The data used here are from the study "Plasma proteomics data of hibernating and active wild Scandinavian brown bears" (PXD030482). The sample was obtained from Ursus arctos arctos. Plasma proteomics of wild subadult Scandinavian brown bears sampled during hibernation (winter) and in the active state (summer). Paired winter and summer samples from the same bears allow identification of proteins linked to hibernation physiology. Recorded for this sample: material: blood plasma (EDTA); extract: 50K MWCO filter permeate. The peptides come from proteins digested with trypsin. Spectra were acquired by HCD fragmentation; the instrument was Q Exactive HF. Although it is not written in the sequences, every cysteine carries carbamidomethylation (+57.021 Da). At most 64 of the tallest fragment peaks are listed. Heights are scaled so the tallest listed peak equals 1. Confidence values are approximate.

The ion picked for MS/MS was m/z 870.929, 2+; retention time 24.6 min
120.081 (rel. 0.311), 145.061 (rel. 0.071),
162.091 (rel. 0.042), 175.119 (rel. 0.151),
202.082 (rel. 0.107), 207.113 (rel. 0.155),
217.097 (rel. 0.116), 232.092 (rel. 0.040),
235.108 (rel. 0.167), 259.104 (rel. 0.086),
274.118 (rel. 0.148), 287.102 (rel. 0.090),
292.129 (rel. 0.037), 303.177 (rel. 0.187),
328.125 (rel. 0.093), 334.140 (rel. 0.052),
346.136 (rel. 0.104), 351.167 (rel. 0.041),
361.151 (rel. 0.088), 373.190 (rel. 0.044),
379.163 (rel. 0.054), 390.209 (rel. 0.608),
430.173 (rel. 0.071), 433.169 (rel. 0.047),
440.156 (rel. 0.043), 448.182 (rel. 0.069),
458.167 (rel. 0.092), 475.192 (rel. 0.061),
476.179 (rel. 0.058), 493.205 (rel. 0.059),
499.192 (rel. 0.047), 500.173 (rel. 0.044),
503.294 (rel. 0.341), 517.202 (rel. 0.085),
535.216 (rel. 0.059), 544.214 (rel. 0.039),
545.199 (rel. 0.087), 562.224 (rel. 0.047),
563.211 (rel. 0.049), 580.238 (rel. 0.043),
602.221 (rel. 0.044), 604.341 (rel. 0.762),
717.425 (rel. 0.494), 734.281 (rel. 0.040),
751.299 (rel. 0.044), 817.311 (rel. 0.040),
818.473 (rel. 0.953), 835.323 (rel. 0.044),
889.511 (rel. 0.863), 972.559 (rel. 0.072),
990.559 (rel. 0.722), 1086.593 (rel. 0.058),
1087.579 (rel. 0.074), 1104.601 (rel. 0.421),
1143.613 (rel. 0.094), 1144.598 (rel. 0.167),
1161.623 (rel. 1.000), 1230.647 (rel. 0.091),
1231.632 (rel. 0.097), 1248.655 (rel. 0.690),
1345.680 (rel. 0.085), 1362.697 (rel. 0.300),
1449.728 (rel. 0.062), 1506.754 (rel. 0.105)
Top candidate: FSGSNSGNTATLTISGAR
Confidence: very strong, 99%
Molecular formula: C71H117N23O28; Share of listed intensity explained: 90%; Cleavages seen: 15 of 17; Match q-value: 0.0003; Precursor neutral mass: 1739.843 Da; Order taken from the database: F1-S2, G16-A17
Matched peaks: [(120.081, "immonium F"), (145.061, "internal-SG"), (175.119, "y1"), (202.082, "internal-SN"), (207.113, "a2"), (217.097, "b2-18"), (232.092, "internal-SGS"), (235.108, "b2"), (259.104, "internal-GSN"), (274.118, "b3-18"), (292.129, "b3"), (303.177, "y3"), (346.136, "internal-SGSN"), (351.167, "a4"), (361.151, "b4-18"), (379.163, "b4"), (390.209, "y4"), (475.192, "b5-18"), (476.179, "b5-17"), (493.205, "b5"), (503.294, "y5"), (562.224, "b6-18"), (563.211, "b6-17"), (580.238, "b6"), (604.341, "y6"), (717.425, "y7"), (734.281, "b8-17"), (751.299, "b8"), (818.473, "y8"), (835.323, "b9-17"), (889.511, "y9"), (990.559, "y10"), (1086.593, "y11-18"), (1087.579, "y11-17"), (1104.601, "y11"), (1143.613, "y12-18"), (1144.598, "y12-17"), (1161.623, "y12"), (1230.647, "y13-18"), (1231.632, "y13-17"), (1248.655, "y13"), (1345.680, "y14-17"), (1362.697, "y14"), (1449.728, "y15"), (1506.754, "y16")]